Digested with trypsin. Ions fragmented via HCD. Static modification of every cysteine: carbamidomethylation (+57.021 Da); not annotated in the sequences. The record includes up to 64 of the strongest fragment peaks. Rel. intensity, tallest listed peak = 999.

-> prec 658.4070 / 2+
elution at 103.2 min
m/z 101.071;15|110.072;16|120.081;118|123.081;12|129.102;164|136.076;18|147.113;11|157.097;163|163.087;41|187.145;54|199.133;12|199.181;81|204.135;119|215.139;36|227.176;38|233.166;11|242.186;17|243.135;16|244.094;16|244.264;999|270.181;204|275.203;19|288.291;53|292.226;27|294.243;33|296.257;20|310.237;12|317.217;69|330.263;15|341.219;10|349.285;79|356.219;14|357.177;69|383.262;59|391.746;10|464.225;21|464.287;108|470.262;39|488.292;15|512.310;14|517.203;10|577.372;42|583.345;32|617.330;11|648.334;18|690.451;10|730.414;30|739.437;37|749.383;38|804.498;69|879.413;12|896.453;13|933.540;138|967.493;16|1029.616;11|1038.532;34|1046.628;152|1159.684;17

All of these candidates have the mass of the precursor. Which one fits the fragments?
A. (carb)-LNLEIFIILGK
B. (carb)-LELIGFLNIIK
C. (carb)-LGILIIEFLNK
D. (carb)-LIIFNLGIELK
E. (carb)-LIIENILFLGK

Answer: E
b and y ions matched in the spectrum: 5 for A, 4 for B, 2 for C, 6 for D and 14 for E.

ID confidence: 0.99
Fragment annotation: 120.081 -> Imm-F; 129.102 -> a(1)+; 147.113 -> y(1)+; 157.097 -> b(1)+; 199.181 -> int. II-CO; 204.135 -> y(2)+; 215.139 -> int. IE-CO; 227.176 -> int. II; 242.186 -> a(2)+; 243.135 -> int. IE; 244.094 -> int. EN; 270.181 -> b(2)+; 317.217 -> y(3)+; 341.219 -> int. NIL; 356.219 -> int. IIE; 357.177 -> int. IEN; 383.262 -> b(3)+; 464.287 -> y(4)+; 470.262 -> int. IIEN; 512.310 -> b(4)+; 577.372 -> y(5)+; 690.451 -> y(6)+; 739.437 -> b(6)+; 804.498 -> y(7)+; 933.540 -> y(8)+; 1046.628 -> y(9)+